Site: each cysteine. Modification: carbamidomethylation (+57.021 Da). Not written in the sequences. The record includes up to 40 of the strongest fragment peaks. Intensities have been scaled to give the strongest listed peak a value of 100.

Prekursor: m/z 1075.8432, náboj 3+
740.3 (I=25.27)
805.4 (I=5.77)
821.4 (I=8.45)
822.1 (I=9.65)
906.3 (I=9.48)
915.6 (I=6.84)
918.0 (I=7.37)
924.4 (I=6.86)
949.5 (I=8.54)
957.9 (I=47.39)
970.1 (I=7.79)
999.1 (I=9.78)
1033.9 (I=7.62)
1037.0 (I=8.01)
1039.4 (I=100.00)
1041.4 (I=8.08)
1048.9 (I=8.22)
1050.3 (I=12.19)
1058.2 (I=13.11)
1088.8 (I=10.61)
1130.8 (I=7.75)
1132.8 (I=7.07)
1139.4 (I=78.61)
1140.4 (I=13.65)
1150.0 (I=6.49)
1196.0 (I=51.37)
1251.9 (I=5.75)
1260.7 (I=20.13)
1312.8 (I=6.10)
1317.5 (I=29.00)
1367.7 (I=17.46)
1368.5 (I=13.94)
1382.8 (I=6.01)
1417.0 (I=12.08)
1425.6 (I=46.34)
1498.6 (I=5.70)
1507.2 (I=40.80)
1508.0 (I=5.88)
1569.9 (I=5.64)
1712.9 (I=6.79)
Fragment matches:
y12^2: 740.3
y13^2: 821.4
y7-H2O or y23-H2O^3: 906.3
y7: 924.4
b8: 949.5
y16^2: 957.9
y17^2: 1039.4
b9: 1050.3
y18^2: 1088.8
y19^2: 1139.4
y20^2: 1196.0
y22^2: 1317.5
y23^2: 1367.7
y24^2: 1425.6
y25^2: 1507.2
Suggested sequence: VNYDTNEITVYGNTYPLKDTCFQTVNR 0.99
Bond coverage: 12 of 26; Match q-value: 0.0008; From protein: Fructose-1,6-bisphosphatase class 3 (fbp, A6QK04); Precursor neutral mass: 3224.508 Da; Order taken from the database: V1-N2, N6-E7, G12-T14, P16-T20, C21-R27

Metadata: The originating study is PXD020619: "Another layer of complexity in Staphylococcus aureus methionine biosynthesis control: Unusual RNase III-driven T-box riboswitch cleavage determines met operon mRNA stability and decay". The biological source of the sample is Staphylococcus aureus subsp. aureus str. Newman. The sample: strain: Newman; material: cells; medium: chemically defined medium without methionine; treatment: methionine addition after methionine deprivation; dose: 10 mM methionine. Cleaved with trypsin. MS2 resolution: low (0.5 m/z tolerance).